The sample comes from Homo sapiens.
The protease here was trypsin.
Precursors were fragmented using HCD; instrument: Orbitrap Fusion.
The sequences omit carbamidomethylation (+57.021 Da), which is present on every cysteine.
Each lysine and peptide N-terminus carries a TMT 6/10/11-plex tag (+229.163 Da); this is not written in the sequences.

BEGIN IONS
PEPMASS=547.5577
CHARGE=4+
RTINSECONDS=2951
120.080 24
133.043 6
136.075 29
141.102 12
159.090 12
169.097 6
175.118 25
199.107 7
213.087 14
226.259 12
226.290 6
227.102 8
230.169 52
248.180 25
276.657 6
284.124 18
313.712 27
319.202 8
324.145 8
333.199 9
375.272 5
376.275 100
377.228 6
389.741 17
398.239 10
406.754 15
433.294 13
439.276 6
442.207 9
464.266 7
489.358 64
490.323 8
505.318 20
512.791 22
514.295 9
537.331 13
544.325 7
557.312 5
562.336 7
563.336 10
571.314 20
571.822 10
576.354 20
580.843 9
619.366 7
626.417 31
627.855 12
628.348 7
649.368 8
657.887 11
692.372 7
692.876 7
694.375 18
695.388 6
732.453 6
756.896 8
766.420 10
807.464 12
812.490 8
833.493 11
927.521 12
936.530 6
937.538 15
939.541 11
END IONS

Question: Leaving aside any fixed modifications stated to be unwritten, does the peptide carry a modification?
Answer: No.

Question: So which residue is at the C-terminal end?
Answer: Lysine, i.e. K.

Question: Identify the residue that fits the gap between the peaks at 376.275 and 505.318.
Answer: The two peaks differ by 129.043; this matches glutamate (E), residue mass 129.043.

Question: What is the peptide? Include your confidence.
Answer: ELFLTHGNLEEVAEK
Reliability: 99%
Also possible: none found

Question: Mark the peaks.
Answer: 120.080 (imm F) | 230.169 (whole tag) | 376.275 (y1) | 505.318 (y2) | 514.295 (b7(2+)) | 571.314 (b8(2+)) | 571.822 (y8-H2O(2+)) | 576.354 (y3) | 619.366 (b3) | 627.855 (b9(2+)) | 692.372 (b10(2+)) | 692.876 (b10(2+)+i) | 732.453 (b4) | 756.896 (b11(2+)) | 833.493 (b5)

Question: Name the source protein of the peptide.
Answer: HAUS augmin-like complex subunit 3 (HAUS3, Q68CZ6), residues 463 to 477.

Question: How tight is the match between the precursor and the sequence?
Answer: Compared with the calculated m/z (547.5570), the error amounts to +1.3 ppm.